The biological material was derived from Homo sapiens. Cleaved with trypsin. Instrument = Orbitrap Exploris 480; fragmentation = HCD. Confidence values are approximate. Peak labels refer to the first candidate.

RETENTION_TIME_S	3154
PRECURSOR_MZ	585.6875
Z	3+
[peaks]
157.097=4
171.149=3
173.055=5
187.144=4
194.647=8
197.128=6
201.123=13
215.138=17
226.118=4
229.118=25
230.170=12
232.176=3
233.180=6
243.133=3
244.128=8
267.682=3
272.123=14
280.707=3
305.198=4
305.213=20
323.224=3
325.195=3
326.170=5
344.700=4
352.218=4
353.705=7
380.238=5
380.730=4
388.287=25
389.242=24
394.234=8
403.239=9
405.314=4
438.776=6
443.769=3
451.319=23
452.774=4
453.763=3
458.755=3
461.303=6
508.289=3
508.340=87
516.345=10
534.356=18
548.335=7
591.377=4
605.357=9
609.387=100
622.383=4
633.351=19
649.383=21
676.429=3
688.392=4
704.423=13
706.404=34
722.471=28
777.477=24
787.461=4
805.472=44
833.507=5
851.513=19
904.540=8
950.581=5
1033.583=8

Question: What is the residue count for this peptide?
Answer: 11 residues.

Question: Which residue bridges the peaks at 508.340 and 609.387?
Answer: Difference 101.047, in line with threonine (T) (residue mass 101.048).

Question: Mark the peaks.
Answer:
m/z 451.319: y1 +K[TMTpro]
m/z 508.340: y2 +G
m/z 609.387: y3 +T
m/z 305.198: y3^2
m/z 722.471: y4 +I
m/z 851.513: y5 +E
m/z 950.581: y6 +V
m/z 534.356: b2 +TK[TMTpro]
m/z 267.682: b2^2
m/z 649.383: b3 +D
m/z 325.195: b3^2
m/z 706.404: b4 +G
m/z 353.705: b4^2
m/z 805.472: b5 +V
m/z 403.239: b5^2
m/z 904.540: b6 +V
m/z 452.774: b6^2
m/z 1033.583: b7 +E
m/z 591.377: y3-H2O
m/z 833.507: y5-H2O
m/z 516.345: b2-H2O
m/z 688.392: b4-H2O
m/z 344.700: b4-H2O^2
m/z 787.461: b5-H2O
m/z 394.234: b5-H2O^2
m/z 443.769: b6-H2O^2
m/z 508.289: b7-H2O^2
m/z 777.477: a5
m/z 157.097: internal GV
m/z 173.055: internal DG
m/z 187.144: internal IT-CO
m/z 197.128: internal IT-H2O
m/z 201.123: internal VE-CO
m/z 215.138: internal IT
m/z 229.118: internal VE
m/z 243.133: internal EI
m/z 272.123: internal DGV
m/z 548.335: internal K[TMTpro]D
m/z 605.357: internal K[TMTpro]DG
m/z 704.423: internal K[TMTpro]DGV
m/z 305.213: intact tag

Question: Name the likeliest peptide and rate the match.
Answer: TK[TMTpro]DGVVEITGK[TMTpro]
Confidence in the match: 0.99

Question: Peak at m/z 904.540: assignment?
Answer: It is b6 at m/z 904.540: the first 6 residues (TKDGVV), charge 1+.

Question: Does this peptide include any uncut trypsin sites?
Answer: The sequence shows 1: after K2.